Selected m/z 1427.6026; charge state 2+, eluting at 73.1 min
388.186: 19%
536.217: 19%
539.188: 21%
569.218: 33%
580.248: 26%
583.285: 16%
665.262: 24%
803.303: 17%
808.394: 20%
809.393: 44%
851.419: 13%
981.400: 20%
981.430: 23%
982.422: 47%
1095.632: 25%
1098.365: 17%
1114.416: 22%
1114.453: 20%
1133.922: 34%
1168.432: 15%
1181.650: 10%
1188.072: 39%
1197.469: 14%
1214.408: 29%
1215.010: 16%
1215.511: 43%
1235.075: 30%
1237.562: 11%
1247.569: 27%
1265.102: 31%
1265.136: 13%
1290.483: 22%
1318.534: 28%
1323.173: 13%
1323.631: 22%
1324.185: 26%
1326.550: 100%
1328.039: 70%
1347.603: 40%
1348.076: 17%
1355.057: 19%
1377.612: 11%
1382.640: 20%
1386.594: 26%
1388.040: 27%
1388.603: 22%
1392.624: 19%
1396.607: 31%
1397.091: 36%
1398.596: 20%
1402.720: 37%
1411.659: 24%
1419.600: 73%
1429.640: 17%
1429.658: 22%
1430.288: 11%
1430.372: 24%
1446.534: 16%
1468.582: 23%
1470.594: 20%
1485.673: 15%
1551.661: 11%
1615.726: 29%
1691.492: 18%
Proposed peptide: TTPQYM[Oxidation]ENMEQVFEQC[Propionamide]QQFEEK [80%] or TTPQYMENM[Oxidation]EQVFEQC[Propionamide]QQFEEK [10%]
Same sequence; the site is what is uncertain.
Annotated peaks, assuming the first: y6 = 808.394, y7 = 982.422, y10 = 1386.594, y11 = 1485.673, y20(2+) = 1326.550, b8 = 981.400, b12 = 1468.582

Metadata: This one is from Homo sapiens. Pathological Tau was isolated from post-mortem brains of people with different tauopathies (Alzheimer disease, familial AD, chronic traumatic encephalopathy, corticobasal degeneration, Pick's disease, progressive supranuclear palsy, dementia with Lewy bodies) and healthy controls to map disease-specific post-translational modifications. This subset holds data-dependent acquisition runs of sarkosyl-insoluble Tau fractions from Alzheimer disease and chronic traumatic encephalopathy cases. Recorded for this sample: material: cerebral cortex; clinical group: Alzheimer disease; extract: sarkosyl-insoluble fraction. The digestion used trypsin. For these measurements the instrument was timsTOF Pro.